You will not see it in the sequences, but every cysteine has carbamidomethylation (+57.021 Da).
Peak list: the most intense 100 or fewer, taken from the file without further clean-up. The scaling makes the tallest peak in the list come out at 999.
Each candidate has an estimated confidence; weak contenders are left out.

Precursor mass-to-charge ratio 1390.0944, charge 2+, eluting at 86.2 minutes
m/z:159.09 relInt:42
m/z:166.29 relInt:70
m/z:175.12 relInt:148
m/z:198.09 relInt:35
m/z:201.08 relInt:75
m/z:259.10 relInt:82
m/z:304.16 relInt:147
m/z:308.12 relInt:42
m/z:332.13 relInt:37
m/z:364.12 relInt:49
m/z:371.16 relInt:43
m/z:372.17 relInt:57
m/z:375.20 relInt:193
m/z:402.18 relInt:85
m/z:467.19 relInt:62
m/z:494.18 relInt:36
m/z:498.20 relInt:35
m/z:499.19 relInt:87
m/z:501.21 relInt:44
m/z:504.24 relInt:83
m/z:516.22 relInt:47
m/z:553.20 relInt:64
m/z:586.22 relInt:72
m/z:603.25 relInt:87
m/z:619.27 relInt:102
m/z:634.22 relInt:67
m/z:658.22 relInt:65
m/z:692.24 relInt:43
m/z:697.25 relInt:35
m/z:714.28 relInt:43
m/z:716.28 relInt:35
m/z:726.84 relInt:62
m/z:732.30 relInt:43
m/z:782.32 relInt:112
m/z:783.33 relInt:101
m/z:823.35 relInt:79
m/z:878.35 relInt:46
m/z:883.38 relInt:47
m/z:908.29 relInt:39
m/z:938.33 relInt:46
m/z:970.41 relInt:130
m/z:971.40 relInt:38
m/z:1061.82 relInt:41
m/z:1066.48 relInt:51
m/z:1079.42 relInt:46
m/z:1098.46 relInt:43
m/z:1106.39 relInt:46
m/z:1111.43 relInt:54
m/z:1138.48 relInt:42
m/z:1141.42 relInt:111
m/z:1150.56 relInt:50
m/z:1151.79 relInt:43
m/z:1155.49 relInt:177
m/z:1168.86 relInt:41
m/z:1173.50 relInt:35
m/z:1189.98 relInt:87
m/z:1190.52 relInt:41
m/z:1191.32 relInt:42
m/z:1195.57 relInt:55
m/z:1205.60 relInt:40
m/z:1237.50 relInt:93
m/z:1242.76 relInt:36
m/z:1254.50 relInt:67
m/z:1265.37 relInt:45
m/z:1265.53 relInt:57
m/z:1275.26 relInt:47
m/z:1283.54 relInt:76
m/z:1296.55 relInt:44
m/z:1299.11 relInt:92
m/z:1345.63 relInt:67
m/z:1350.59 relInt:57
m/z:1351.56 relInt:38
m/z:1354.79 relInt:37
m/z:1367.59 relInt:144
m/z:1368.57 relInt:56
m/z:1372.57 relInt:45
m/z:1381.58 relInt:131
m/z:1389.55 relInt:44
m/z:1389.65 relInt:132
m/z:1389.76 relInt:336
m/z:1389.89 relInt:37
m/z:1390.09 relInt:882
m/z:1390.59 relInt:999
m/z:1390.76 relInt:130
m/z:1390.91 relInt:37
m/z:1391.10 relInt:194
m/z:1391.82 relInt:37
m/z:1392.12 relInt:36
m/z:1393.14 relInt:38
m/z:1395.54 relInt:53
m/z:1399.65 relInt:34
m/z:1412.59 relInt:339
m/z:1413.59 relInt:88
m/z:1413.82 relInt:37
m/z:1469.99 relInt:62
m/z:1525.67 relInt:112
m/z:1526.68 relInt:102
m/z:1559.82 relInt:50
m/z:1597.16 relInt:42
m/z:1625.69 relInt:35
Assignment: SGWANSEYMDLIEQGQSTYDEAER
ID confidence: 99%
Elemental formula: C117H171N31O46S; Theoretical neutral mass: 2778.1715 Da; Share of listed intensity explained: 62%; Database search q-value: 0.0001; Organism: Haloferax mediterranei; Precursor neutral mass: 2778.174 Da
Annotated peaks:
* 159.09 = immonium W
* 175.12 = y1
* 304.16 = y2
* 372.17 = int. WAN
* 375.20 = y3
* 402.18 = b4
* 498.20 = b5-H2O
* 499.19 = b5-NH3
* 504.24 = y4
* 516.22 = b5
* 586.22 = b6-NH3
* 603.25 = b6
* 619.27 = y5
* 714.28 = b7-H2O
* 732.30 = b7
* 782.32 = y6
* 783.33 = y6 iso1
* 878.35 = b8-NH3
* 883.38 = y7
* 970.41 = y8
* 1098.46 = y9
* 1138.48 = y10-NH3
* 1141.42 = b10
* 1155.49 = y10
* 1237.50 = b11-NH3
* 1254.50 = b11
* 1265.53 = y11-H2O
* 1283.54 = y11
* 1350.59 = b12-NH3
* 1367.59 = b12
* 1381.58 = parent-NH3²⁺
* 1390.09 = parent²⁺
* 1390.59 = parent²⁺ iso1
* 1391.10 = parent²⁺ iso2
* 1395.54 = y12-NH3
* 1412.59 = y12
* 1413.59 = y12 iso1
* 1525.67 = y13
* 1526.68 = y13 iso1

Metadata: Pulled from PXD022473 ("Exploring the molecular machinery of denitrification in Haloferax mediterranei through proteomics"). The biological material was derived from Haloferax mediterranei ATCC 33500. The sample: strain: R-4 (ATCC 33500); material: membrane fraction (detergent micelles); genotype: wild type; treatment: anaerobic with 50 mM nitrate (denitrifying); time: 6 days anaerobic incubation; medium: 20% salt water with 0.5% yeast extract; extract: Triton X-100 solubilised membrane proteins; method: reversed-phase peptide LC, positive ESI QTOF, Auto MS/MS. For digestion, trypsin was used. The spectra were recorded with CID fragmentation.